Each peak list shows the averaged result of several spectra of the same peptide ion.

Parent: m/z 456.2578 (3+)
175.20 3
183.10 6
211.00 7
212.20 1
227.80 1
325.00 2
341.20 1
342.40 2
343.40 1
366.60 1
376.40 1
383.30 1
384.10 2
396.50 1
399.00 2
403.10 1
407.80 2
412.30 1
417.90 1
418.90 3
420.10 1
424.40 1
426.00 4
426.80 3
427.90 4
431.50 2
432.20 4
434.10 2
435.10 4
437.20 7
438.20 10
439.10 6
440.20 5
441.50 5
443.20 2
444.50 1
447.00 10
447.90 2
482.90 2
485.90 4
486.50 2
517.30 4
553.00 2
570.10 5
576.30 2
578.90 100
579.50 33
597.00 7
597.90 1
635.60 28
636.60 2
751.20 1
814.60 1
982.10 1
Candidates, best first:
#1 PLWRPTVNLDR, probability 0.99
Modified residues: none; Explained intensity: 53%; Order taken from the database: R4-V7, N8-D10
Peak assignments: 175.20 -> y1 | 517.30 -> y4 | 485.90 -> y8++ | 578.90 -> y9++ | 635.60 -> y10++ | 211.00 -> b2 | 426.00 -> b7++ | 597.00 -> b10++ | 183.10 -> a2

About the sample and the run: organism=Schizosaccharomyces pombe. Ion dissociation was performed by CID. Fragment m/z values are accurate only to about 0.5.